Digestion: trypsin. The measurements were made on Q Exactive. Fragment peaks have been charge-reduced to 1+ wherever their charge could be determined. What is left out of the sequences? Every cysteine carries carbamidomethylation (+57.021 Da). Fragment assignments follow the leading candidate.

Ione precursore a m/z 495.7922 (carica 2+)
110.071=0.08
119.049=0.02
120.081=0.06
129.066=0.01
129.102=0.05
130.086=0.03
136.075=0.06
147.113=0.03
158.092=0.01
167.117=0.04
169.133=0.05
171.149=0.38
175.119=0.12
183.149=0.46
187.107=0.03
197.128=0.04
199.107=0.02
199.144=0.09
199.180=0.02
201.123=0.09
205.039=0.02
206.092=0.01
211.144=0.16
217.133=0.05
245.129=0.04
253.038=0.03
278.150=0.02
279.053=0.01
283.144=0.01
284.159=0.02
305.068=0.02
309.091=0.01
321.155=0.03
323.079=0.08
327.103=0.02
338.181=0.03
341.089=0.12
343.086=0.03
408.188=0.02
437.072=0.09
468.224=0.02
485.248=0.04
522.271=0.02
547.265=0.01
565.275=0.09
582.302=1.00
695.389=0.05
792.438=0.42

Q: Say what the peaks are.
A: 120.081 F immonium | 136.075 Y immonium | 158.092 y1-NH3 | 169.133 int VP-CO | 171.149 a2 | 175.119 y1 | 183.149 int PL-CO | 197.128 int VP | 199.144 b2 | 211.144 int PL | 217.133 int PF-CO | 245.129 int PF | 283.144 y4-NH3 2+ | 321.155 y2-NH3 | 338.181 y2 | 408.188 int PFY | 468.224 y3-NH3 | 485.248 y3 | 565.275 y4-NH3 | 582.302 y4 | 695.389 y5 | 792.438 y6

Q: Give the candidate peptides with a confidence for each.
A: VVPLPFYR (confidence 99%)

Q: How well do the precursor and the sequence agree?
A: Calculated m/z 495.7922 implies an error of 0.0 ppm.

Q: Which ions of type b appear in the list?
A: b2.

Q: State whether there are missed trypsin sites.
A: Count: 0.

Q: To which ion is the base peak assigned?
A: The ion y4 accounts for m/z 582.302: the last 4 residues (PFYR), charge 1+.